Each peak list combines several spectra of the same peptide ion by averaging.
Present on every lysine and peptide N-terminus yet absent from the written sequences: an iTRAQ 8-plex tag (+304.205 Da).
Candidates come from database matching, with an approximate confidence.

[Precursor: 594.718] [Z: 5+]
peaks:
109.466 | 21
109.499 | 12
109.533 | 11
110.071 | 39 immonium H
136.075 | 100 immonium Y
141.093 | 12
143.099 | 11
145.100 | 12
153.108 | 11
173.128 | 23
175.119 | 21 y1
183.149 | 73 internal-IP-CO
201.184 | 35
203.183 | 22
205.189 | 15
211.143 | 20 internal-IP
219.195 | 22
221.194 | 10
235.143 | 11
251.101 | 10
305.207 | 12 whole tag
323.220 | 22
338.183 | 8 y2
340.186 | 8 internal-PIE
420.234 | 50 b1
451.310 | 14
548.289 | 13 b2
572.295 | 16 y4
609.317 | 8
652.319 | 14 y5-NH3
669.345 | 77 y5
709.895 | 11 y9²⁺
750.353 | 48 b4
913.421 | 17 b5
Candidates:
  DQSDYVSIPIEGPYKPPHYR (confidence 90%)
Mods: only the fixed ones | Molecular formula: C122[13C]14H205N33[15N]2O39

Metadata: The material is from Arabidopsis thaliana. The method of fragmentation was HCD.